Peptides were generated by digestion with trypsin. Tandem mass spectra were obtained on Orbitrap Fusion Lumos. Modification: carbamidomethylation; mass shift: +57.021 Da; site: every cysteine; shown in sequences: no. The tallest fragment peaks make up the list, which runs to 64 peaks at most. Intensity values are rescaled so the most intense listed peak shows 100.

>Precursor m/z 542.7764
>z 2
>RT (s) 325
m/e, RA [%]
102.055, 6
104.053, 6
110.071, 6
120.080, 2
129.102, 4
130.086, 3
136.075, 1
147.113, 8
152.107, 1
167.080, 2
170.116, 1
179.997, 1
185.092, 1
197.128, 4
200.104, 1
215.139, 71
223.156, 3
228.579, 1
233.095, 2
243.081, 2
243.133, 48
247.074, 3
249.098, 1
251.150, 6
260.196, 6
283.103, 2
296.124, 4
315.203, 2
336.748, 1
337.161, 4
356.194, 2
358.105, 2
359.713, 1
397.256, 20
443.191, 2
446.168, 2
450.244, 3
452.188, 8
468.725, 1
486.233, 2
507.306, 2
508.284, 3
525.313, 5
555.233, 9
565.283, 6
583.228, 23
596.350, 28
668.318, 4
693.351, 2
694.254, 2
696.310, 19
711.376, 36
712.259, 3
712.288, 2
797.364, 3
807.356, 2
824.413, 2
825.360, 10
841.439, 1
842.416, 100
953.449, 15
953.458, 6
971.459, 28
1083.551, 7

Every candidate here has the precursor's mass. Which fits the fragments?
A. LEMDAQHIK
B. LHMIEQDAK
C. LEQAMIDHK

Option A, LEMDAQHIK. Matching b and y ions: 12 for A, 4 for B and 5 for C.

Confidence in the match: confident, 99%
Marked peaks: 102.055 imm. E | 104.053 imm. M | 110.071 imm. H | 129.102 y_1-H2O | 130.086 y_1-NH3 | 147.113 y_1 | 200.104 internal AQ | 215.139 a_2 | 223.156 internal HI-CO | 243.133 b_2 | 247.074 internal MD | 251.150 internal HI | 260.196 y_2 | 337.161 internal AQH | 356.194 y_6++ | 397.256 y_3 | 446.168 internal MDAQ | 450.244 internal AQHI | 452.188 internal DAQH | 486.233 y_8++ | 507.306 y_4-H2O | 508.284 y_4-NH3 | 525.313 y_4 | 596.350 y_5 | 711.376 y_6 | 797.364 a_7 | 824.413 y_7-H2O | 825.360 b_7 | 842.416 y_7 | 953.449 y_8-H2O | 971.459 y_8